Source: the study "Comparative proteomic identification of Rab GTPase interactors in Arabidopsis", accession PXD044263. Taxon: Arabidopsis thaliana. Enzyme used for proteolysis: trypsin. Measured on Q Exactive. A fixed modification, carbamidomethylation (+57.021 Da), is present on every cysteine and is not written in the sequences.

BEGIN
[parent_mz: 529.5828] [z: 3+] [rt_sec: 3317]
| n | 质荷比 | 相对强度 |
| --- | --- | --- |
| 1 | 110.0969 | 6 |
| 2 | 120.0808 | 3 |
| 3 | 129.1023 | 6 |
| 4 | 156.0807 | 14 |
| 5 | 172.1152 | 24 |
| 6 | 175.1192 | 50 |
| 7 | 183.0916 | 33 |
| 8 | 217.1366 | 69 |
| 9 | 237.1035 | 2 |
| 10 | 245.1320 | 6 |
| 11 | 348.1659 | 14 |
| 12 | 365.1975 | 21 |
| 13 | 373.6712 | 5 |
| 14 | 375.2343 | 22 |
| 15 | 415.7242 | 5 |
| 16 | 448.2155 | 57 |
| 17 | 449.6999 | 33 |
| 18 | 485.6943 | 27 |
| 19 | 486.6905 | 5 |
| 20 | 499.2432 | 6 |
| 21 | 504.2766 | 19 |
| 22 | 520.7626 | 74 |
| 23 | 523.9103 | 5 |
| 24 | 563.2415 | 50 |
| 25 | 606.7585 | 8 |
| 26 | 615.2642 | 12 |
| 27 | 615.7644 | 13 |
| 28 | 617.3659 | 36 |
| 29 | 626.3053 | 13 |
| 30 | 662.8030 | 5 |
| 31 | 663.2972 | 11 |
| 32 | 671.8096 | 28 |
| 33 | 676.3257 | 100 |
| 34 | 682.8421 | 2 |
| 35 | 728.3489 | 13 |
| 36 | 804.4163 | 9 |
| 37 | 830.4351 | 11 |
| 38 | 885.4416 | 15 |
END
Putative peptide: MLIGNKCDLESIR with a calcium ion in place of two protons (+37.947 Da); the site is not settled (0.90)
Observed mass: 1585.727 Da
Peaks accounted for: y1 +R (175.1192) | y3 +SI (375.2343) | y4 +E (504.2766) | y5 +L (617.3659) | y10(2+) (615.2642) | y11(2+) +I (671.8096) | y12(2+) +L (728.3489) | b2 +ML (245.1320) | b8(2+) (485.6943) | b10(2+) +LE (606.7585) | y11-H2O(2+) (662.8030) | y11-NH3(2+) (663.2972) | a2 (217.1366) | precursor-NH3(3+) (523.9103) | y10(2+) 13C (615.7644)